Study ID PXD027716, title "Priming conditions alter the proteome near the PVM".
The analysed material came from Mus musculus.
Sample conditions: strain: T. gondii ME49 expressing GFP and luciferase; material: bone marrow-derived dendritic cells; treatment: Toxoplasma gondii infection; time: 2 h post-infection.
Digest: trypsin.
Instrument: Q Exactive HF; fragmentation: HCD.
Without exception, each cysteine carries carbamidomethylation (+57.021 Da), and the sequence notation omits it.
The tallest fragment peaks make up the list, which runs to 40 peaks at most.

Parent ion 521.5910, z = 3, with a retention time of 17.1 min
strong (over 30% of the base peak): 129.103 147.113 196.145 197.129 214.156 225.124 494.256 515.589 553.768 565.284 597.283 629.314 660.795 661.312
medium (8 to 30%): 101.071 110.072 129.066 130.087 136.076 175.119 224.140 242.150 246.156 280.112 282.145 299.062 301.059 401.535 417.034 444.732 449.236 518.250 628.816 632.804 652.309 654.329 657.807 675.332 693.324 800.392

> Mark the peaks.
661.312: y14(2+) | 629.314: y14-CH4SO(2+) | 597.283: y12(2+) | 129.103: y1-H2O | 515.589: precursor-H2O(3+) | 147.113: y1 | 214.156: a2 | 565.284: y12-CH4SO(2+) | 225.124: y5(2+) | 553.768: y11(2+) | 130.087: y1-NH3 | 101.071: a1 | 129.066: int(GA) | 518.250: y10(2+) | 224.140: b2-H2O | 632.804: y13(2+) | 282.145: b3-NH3 | 444.732: y9(2+) | 242.150: b2 | 652.309: y14-H2O(2+) | 675.332: y7 | 449.236: y5

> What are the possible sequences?
QLGASAM(ox)GRPEGSSAK - secure, 99%